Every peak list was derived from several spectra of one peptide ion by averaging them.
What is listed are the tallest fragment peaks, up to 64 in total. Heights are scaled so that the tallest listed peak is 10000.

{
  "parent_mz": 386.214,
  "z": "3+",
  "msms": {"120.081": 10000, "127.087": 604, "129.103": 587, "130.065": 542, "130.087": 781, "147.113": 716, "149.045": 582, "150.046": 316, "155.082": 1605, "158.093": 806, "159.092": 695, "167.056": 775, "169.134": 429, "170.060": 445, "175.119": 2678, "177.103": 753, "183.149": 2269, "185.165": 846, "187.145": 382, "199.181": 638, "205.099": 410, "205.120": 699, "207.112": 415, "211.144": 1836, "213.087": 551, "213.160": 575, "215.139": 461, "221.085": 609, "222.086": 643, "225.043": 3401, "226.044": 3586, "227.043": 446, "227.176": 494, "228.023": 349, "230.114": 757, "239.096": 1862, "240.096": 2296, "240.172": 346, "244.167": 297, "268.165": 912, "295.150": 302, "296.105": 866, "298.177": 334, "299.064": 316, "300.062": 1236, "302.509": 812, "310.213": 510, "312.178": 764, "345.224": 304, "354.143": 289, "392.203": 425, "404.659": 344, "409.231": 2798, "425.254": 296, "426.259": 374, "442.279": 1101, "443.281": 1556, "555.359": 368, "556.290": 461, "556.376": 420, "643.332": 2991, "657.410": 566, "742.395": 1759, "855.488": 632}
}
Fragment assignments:
m/z 175.119: y1
m/z 312.178: y2
m/z 409.231: y3
m/z 205.120: y3 2+
m/z 556.290: y4
m/z 643.332: y5
m/z 742.395: y6
m/z 855.488: y7
m/z 205.099: b2
m/z 158.093: y1-NH3
m/z 295.150: y2-NH3
m/z 392.203: y3-NH3
m/z 177.103: a2
m/z 268.165: internal GPL
m/z 310.213: internal PLV
m/z 120.081: Imm-F
Possible peptides: {"FGPLVSFPHR": 0.99}
PTMs: none | Bonds covered: 8 of 9 | Protein match: Betaine aldehyde dehydrogenase (betB, P17445) | Location: 325-334 | Taxon: Escherichia coli

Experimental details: The sample was prepared from Escherichia coli. Fragmentation | HCD.